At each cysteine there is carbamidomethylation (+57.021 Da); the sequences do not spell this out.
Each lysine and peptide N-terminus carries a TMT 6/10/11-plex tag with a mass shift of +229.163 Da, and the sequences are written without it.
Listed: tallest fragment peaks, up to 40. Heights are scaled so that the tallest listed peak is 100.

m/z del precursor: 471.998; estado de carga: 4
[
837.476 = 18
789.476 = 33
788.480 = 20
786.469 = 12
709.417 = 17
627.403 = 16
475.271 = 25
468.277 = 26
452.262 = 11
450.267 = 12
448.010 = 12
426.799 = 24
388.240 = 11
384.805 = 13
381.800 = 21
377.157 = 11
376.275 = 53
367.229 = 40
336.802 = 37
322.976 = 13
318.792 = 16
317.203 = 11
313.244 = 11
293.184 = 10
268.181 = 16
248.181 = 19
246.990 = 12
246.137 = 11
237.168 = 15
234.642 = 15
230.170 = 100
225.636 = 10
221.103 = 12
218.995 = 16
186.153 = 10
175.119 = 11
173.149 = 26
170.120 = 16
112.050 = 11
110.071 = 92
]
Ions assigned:
  376.275 y1
  237.168 y2^2
  367.229 b1
  468.277 b2
  234.642 b2^2
  709.417 b4
  837.476 b5
  450.267 b2-H2O
  225.636 b2-H2O^2
  110.071 immonium H
  230.170 tag ion
Top candidate: HTLQQHQET(ph)PK [high]
Modifications: phosphorylation on T9 | Elemental formula: C73[13C]8H132N21[15N]2O26P | Backbone bonds with an ion: 6 of 10 | From protein: FMR1-interacting protein NUFIP2 (NUFIP2, Q7Z417) | Species: Homo sapiens | Neutral mass: 1883.963 Da | Residues the ladder does not order: L3-Q4, H6-T9

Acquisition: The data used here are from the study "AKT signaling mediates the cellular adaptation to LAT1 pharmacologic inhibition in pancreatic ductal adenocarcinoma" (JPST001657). This sample is of Homo sapiens origin. Proteins were digested with trypsin. Mass spectrometer: Q Exactive.